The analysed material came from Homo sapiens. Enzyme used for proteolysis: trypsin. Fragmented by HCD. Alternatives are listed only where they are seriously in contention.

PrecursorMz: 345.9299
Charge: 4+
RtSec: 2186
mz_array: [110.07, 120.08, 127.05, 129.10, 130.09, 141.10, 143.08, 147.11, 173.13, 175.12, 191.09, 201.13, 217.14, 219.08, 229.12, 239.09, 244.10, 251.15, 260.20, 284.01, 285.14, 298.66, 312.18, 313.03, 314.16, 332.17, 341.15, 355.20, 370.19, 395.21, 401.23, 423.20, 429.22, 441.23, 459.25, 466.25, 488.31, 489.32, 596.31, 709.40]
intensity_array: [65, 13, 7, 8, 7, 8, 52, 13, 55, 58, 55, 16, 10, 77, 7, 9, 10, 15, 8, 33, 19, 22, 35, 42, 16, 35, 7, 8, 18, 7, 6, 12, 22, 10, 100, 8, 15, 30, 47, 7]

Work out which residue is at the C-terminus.
Arginine, written R.

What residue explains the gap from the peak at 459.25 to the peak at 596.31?
For a gap of 137.06, the match is histidine (H), with residue mass 137.06.

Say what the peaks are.
110.07 -> imm(H); 120.08 -> imm(F); 175.12 -> y(1); 191.09 -> a(2); 201.13 -> int(DL-CO); 219.08 -> b(2); 229.12 -> int(DL); 244.10 -> int(AGD); 251.15 -> int(LH); 285.14 -> int(HF); 298.66 -> y(4)^2; 312.18 -> y(2); 314.16 -> b(3)-H2O; 332.17 -> b(3); 341.15 -> int(PAGD); 355.20 -> y(5)^2; 401.23 -> a(4); 423.20 -> int(GDLH); 429.22 -> b(4); 441.23 -> y(7)^2; 459.25 -> y(3); 596.31 -> y(4); 709.40 -> y(5)

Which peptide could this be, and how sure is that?
SMLPAGDLHFHR
ID confidence: 0.99

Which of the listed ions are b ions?
b2, b3 and b4.

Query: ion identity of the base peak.
The peak at m/z 459.25 comes from y(3), that is, the last 3 residues (FHR), charge 1+.

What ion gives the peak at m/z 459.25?
m/z: 459.25 | Ion: y(3) | Description: the last 3 residues (FHR), charge 1+

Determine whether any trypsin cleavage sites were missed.
Missed cleavages: none.